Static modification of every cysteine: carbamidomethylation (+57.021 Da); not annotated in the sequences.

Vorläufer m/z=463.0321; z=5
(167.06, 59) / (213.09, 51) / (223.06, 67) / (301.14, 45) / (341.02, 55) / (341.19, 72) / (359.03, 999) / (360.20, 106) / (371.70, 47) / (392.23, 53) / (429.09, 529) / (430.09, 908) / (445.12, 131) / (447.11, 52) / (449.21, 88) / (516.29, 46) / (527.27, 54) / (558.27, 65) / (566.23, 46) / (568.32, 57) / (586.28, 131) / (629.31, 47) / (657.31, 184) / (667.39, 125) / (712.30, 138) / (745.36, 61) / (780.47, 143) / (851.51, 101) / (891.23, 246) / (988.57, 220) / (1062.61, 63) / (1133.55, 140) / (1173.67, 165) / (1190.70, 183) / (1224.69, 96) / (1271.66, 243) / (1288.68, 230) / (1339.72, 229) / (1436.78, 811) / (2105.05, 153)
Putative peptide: GNHSSTQYPDVHHAIVNLHGK - firm
Mods: none | Monoisotopic mass: 2310.1254 Da | Precursor mass error: -0.5 ppm | Measured neutral mass: 2310.124 Da | Residues whose order the peaks leave open: G1-Q7, V11-H12, N17-L18, H19-K21
Peak identities:
(167.06, 59) = unassigned / (213.09, 51) = unassigned / (223.06, 67) = unassigned / (301.14, 45) = unassigned / (341.02, 55) = unassigned / (341.19, 72) = y3 / (359.03, 999) = unassigned / (360.20, 106) = unassigned / (371.70, 47) = unassigned / (392.23, 53) = unassigned / (429.09, 529) = unassigned / (430.09, 908) = unassigned / (445.12, 131) = unassigned / (447.11, 52) = unassigned / (449.21, 88) = internal-PDVH / (516.29, 46) = unassigned / (527.27, 54) = unassigned / (558.27, 65) = unassigned / (566.23, 46) = b6-H2O / (568.32, 57) = y5 / (586.28, 131) = internal-PDVHH / (629.31, 47) = unassigned / (657.31, 184) = internal-PDVHHA / (667.39, 125) = y6 / (712.30, 138) = b7 / (745.36, 61) = unassigned / (780.47, 143) = y7 / (851.51, 101) = y8 / (891.23, 246) = unassigned / (988.57, 220) = y9 / (1062.61, 63) = unassigned / (1133.55, 140) = unassigned / (1173.67, 165) = unassigned / (1190.70, 183) = unassigned / (1224.69, 96) = y11 / (1271.66, 243) = unassigned / (1288.68, 230) = unassigned / (1339.72, 229) = y12 / (1436.78, 811) = y13 / (2105.05, 153) = unassigned

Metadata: The sample under study is from Carassius carassius. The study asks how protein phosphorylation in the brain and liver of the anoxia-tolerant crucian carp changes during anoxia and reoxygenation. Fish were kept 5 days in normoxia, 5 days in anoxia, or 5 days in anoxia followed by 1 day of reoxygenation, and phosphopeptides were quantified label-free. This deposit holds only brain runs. Conditions of this sample: material: brain; extract: phosphopeptides (TiO2 enrichment). enzyme=trypsin. Tandem mass spectra were obtained on Q Exactive.